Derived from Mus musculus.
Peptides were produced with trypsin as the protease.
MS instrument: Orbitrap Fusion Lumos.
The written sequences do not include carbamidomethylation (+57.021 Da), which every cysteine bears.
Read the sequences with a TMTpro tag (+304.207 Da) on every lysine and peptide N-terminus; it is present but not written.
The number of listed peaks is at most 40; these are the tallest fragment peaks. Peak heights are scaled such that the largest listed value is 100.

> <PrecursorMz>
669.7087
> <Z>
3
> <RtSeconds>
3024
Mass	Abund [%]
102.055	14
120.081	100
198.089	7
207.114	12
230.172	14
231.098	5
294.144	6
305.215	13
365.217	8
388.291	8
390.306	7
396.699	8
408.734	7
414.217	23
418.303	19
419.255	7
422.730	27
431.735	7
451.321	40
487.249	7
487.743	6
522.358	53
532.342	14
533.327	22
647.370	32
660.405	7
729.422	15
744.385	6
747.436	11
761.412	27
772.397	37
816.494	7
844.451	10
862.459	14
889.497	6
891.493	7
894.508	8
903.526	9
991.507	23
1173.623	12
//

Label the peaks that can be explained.
102.055 imm(E); 120.081 imm(F); 231.098 int(TE); 305.215 whole tag; 390.306 a1; 418.303 b1; 451.321 y1; 522.358 y2; 533.327 b2; 647.370 b3; 744.385 b4-17; 761.412 b4; 816.494 y4; 844.451 b5-18; 862.459 b5; 903.526 y5; 991.507 b6; 1173.623 b8-18

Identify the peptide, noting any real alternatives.
LDNNTELSFFAK - near certain, 99%

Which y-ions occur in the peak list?
y1, y2, y4 and y5.